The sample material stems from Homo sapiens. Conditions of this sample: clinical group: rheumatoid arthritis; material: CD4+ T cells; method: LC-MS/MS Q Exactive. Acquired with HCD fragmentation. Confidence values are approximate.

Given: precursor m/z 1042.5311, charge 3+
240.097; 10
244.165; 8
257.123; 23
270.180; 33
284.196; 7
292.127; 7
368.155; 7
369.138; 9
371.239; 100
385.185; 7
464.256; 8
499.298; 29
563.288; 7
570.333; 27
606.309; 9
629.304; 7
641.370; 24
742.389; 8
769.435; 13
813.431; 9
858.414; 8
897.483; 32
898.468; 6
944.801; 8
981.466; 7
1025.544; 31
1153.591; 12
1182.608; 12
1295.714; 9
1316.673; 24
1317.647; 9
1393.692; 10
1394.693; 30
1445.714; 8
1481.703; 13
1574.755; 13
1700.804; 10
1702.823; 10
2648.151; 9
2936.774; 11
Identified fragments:
y3 +PVR: 371.239
y4 +Q: 499.298
y5 +A: 570.333
y6 +A: 641.370
y7 +Q: 769.435
y8 +Q: 897.483
y9 +Q: 1025.544
y10 +Q: 1153.591
y11 +Y: 1316.673
y12 +E: 1445.714
y13 +E: 1574.755
y14 +Q: 1702.823
b3 +LGL: 284.196
b7: 742.389
b12: 1295.714
int QQ: 257.123
int YQ: 292.127
Plausible peptides:
* LGLTDLELAQQLQQEEYQQQQAAQPVR: high
Formula: C134H217N39O47 | Monoisotopic mass: 3124.5789 Da | Precursor mass error: -2.4 ppm | Explained intensity: 60% | Bond coverage: 15 of 26 | Precursor neutral mass: 3124.571 Da | Order not shown by the fragments: L1-L3, T4-E7, L8-L12, P25-R27